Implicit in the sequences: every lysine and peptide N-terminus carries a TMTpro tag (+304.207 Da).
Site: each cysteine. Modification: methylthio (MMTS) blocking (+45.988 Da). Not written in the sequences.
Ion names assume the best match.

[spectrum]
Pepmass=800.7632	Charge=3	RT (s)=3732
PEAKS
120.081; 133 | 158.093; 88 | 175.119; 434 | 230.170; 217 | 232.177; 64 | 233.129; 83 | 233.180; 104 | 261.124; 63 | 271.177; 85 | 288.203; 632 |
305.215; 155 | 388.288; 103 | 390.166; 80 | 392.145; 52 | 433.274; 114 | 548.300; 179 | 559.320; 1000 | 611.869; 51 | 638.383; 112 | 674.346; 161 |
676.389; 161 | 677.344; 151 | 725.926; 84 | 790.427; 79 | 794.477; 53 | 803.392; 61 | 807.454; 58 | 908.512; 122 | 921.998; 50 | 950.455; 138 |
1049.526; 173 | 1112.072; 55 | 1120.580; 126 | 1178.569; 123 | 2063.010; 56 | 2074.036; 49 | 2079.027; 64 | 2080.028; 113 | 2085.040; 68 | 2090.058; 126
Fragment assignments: 120.081 = imm. F, 158.093 = y1-NH3, 175.119 = y1, 271.177 = y2-NH3, 288.203 = y2, 305.215 = cleaved tag, 392.145 = internal-FED, 433.274 = b1, 548.300 = b2, 559.320 = y5, 611.869 = b5++, 674.346 = y6, 676.389 = b6++, 677.344 = b3, 725.926 = b7++, 790.427 = b4, 803.392 = y7, 950.455 = y8, 1049.526 = y9, 1178.569 = y10
Likeliest peptide: QDELKEVFEDAAEIR
Estimated confidence: firm, 99%
Alternative assignments: none
Elemental formula: C93[13C]14H172N22[15N]4O35
Precursor error: -6.3 ppm
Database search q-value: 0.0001
Cleavage: one end was not made by the enzyme
Stretches of unproven order: A11-E13

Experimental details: Biological source: Homo sapiens. LNCaP nuclear lysates treated with RNA ligands; SPROX, TPP or triple helix pulldown; iFASP digestion, TMT 16-plex labelling, offline C18 cleanup; LC-MS/MS on Orbitrap Exploris 480. Conditions of this sample: strain: LNCaP; material: nuclear lysate. Proteins were subjected to digestion with trypsin. Which instrument and fragmentation? Orbitrap Exploris 480 and HCD.